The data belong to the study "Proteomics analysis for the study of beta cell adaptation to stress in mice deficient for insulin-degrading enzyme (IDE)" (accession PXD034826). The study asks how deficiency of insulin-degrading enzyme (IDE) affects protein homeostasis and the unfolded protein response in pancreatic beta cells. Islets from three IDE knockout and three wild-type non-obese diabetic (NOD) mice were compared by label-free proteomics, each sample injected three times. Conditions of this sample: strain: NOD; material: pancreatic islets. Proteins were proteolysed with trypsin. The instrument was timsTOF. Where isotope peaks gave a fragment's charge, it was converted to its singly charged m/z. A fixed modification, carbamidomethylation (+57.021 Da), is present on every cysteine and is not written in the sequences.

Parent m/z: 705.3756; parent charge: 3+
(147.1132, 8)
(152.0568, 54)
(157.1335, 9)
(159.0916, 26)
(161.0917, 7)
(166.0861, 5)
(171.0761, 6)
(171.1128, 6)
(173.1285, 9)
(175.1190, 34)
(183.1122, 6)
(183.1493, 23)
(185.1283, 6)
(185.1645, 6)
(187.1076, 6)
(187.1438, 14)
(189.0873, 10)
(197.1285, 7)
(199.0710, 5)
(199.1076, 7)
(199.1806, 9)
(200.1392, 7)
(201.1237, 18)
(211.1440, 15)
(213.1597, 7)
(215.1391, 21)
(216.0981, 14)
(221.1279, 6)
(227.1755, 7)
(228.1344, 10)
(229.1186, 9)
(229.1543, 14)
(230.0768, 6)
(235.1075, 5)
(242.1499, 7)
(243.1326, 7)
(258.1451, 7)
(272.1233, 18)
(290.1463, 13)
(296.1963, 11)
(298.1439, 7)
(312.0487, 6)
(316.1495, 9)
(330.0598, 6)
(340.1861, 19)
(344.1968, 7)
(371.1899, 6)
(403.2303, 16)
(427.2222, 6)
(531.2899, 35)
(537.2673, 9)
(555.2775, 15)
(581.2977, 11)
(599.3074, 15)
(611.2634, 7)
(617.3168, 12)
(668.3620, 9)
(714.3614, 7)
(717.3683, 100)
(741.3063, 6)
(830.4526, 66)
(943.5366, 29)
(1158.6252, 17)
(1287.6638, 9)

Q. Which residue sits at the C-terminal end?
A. R, arginine.

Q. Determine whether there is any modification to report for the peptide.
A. No modifications to list.

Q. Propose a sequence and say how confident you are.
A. TSTVDLPIESQLLWQLDR
Match probability: 0.99

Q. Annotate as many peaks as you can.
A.
717.3683 → y_5+
830.4526 → y_6+
531.2899 → y_4+
175.1190 → y_1+
943.5366 → y_7+
159.0916 → Imm-W
183.1493 → int. LP-CO
215.1391 → int. IE-CO
340.1861 → int. PIE
272.1233 → b_3-H2O+
201.1237 → int. TV
1158.6252 → y_9+
403.2303 → y_3+
211.1440 → int. LP
599.3074 → b_6-H2O+
555.2775 → int. PIESQ
216.0981 → int. SQ
290.1463 → y_2+
617.3168 → b_6+
189.0873 → b_2+
173.1285 → int. TV-CO
316.1495 → int. TVD
199.1806 → int. LL-CO
668.3620 → int. PIESQL
229.1186 → int. DL
1287.6638 → y_10+
227.1755 → int. LL
243.1326 → int. IE
161.0917 → a_2+
714.3614 → b_7+
242.1499 → int. QL
371.1899 → b_4-H2O+
171.0761 → b_2-H2O+
183.1122 → int. TV-H2O
427.2222 → int. PIES